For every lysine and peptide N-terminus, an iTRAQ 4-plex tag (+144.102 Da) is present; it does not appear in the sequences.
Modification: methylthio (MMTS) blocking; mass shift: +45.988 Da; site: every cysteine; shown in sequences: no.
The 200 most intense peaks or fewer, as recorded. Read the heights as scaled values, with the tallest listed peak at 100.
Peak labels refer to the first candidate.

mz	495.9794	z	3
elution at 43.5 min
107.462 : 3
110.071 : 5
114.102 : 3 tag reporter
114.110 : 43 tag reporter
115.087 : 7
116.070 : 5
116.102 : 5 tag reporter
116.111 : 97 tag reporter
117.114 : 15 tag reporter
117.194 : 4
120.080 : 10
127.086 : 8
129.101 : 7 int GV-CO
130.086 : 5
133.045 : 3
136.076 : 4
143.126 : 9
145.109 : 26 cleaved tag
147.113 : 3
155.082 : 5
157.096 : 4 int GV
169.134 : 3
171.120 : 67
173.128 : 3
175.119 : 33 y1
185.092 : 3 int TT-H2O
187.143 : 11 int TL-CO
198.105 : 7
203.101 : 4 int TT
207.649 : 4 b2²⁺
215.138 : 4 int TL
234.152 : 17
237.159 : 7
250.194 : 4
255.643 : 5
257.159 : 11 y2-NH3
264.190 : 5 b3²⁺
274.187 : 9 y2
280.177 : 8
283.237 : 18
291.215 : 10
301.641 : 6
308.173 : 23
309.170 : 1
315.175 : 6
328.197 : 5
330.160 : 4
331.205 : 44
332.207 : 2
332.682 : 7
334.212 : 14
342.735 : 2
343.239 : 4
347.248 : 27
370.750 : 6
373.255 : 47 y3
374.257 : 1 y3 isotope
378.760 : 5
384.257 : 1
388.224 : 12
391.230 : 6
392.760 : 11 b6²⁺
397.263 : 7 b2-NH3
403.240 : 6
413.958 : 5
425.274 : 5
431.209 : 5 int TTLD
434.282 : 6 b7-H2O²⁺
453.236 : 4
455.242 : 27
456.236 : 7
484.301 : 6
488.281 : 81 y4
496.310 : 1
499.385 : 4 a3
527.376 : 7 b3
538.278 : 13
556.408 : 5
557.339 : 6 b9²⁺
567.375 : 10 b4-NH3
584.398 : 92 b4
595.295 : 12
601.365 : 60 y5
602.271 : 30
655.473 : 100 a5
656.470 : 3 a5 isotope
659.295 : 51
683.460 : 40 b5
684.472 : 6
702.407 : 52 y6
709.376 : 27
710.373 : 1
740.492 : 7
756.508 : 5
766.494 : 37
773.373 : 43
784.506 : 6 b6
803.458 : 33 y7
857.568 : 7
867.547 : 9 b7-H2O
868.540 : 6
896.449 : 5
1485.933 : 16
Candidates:
1. RLLGVTTLDVVR - near certain, 99%
Chemical formula: C63[13C]3H120N19[15N]O18
Error: +0.2 ppm
Share of listed intensity explained: 54%
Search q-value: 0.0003
Observed mass: 1484.916 Da
Order taken from the database: R1-L2

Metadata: The study covers Triticum aestivum and Triticum turgidum subsp. durum. Digest: trypsin. Mass spectrometer used: Q Exactive HF.